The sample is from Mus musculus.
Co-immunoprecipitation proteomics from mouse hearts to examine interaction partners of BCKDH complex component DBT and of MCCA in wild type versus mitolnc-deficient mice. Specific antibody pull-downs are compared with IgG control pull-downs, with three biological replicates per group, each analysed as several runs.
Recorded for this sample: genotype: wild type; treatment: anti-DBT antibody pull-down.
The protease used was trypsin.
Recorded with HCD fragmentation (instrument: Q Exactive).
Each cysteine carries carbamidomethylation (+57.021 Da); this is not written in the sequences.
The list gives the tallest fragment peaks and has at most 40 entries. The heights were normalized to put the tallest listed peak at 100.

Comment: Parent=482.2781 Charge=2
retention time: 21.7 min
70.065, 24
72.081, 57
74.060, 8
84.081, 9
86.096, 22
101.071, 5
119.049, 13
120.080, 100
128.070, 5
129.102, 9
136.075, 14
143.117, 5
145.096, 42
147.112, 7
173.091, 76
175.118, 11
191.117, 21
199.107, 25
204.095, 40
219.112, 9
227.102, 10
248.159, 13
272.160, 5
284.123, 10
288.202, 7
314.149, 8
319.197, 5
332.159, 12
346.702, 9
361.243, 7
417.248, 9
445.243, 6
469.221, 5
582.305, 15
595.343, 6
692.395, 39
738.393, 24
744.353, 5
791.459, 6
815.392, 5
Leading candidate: TAVPSFLTK - secure, 99%
Mods: none; Precursor error: -2.1 ppm; Share of listed intensity explained: 66%; Cleavages seen: 6 of 8; From protein: UAP56-interacting factor (Fyttd1, Q91Z49); Protein positions: 252-260; Protein's organism: Mus musculus; Precursor neutral mass: 962.542 Da; Stretches of unproven order: T1-A2, S5-F6
What each peak is: 70.065 is immonium P; 72.081 is immonium V; 74.060 is a1; 84.081 is immonium K-NH3; 86.096 is immonium L/I; 120.080 is immonium F; 129.102 is y1-H2O; 145.096 is a2; 147.112 is y1; 173.091 is b2; 248.159 is y2; 272.160 is b3; 314.149 is internal PSF-H2O; 332.159 is internal PSF; 346.702 is y6++; 361.243 is y3; 445.243 is internal PSFL; 595.343 is y5; 692.395 is y6; 791.459 is y7